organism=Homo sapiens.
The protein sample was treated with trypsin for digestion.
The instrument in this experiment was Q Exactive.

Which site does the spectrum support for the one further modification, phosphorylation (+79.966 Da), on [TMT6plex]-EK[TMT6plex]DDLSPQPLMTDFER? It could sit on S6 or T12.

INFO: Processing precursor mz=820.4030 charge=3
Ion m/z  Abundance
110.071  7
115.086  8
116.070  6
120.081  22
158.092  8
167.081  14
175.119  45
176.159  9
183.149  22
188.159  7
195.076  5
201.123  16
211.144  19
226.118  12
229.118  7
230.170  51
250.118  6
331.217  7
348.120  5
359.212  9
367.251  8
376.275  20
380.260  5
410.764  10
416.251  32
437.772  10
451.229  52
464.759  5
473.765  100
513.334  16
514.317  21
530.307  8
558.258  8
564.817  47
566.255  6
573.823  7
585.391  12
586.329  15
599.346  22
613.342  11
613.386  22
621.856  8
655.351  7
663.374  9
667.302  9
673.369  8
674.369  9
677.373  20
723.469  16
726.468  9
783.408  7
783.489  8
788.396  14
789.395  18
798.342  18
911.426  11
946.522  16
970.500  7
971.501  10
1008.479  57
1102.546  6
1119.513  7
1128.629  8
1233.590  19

Supporting ion data: y6+ at 798.342, y8+ at 1008.479 and y10+ at 1233.590. Fit: S6, not T12. So it is S6: [TMT6plex]-EK[TMT6plex]DDLS[Phospho]PQPLMTDFER.

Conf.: 0.99
Peaks accounted for: y1+ (175.119), y3+ (451.229), y3++ (226.118), y4+ (566.255), y5+ (667.302), y6+ (798.342), y7+ (911.426), y8+ (1008.479), y10+ (1233.590), b1+ (359.212), b3++ (416.251), b4+ (946.522), b4++ (473.765), b5++ (530.307), y1-NH3+ (158.092), y9-NH3+ (1119.513), b4-H2O++ (464.759), b6-H3PO4+ (1128.629), b6-H3PO4++ (564.817), b7-H3PO4++ (613.342), b8-H3PO4++ (677.373), a1+ (331.217), int. PL-CO (183.149), int. DL-CO (201.123), int. PL (211.144), int. DL (229.118), int. MTD (348.120), int. PLMTD (558.258), imm(F) (120.081), cleaved tag (230.170)